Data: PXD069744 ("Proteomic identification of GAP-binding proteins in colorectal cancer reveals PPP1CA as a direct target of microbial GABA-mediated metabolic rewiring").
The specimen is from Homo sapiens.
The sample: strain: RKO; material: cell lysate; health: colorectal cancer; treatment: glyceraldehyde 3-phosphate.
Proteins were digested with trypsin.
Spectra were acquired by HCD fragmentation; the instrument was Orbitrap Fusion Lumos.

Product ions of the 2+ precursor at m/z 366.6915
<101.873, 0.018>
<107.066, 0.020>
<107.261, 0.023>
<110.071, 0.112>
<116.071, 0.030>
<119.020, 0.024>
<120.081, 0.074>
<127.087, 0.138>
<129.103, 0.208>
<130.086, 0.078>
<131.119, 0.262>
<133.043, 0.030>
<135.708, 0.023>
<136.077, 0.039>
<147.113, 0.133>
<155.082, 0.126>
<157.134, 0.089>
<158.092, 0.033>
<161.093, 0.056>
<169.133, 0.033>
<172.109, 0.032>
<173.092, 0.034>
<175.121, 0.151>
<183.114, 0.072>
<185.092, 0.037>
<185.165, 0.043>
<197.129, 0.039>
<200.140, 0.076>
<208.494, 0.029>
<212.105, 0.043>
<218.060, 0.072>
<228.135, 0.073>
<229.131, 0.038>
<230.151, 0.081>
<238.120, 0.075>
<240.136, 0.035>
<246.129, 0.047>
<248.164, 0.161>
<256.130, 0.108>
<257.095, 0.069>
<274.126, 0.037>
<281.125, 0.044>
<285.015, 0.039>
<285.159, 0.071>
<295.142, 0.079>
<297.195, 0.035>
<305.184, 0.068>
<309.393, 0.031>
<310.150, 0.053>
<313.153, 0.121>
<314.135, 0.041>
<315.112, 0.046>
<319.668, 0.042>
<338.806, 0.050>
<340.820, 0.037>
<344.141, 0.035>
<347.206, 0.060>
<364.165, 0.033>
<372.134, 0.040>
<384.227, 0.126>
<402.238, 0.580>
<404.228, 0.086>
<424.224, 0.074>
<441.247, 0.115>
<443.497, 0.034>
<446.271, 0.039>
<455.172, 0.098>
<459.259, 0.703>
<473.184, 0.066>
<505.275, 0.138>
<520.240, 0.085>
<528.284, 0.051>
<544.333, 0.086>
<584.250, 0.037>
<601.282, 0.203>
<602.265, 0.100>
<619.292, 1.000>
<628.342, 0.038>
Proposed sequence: IC(cam)GPGTK (confidence 99%)
Calculated mass: 731.3636 Da | Mass error: +6.6 ppm | Matched intensity: 60% | Bonds covered: 6 of 6 | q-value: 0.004 | Observed mass: 731.368 Da | Cleavage: one end was not made by the enzyme
Ion assignments: y1 = 147.113, y2 = 248.164, y3 = 305.184, y4 = 402.238, y5 = 459.259, y6 = 619.292, y6 2+ = 310.150, b2 = 274.126, y1-H2O = 129.103, y1-NH3 = 130.086, y2-H2O = 230.151, y4-H2O = 384.227, y5-H2O = 441.247, y6-H2O = 601.282, y6-NH3 = 602.265, a2 = 246.129, int(GP-CO) = 127.087, int(GP) = 155.082, int(GPG) = 212.105, int(C(cam)G) = 218.060, int(PGT-H2O) = 238.120, int(PGT) = 256.130, int(GPGT) = 313.153, int(C(cam)GP) = 315.112, int(C(cam)GPG) = 372.134, imm. C(cam) = 133.043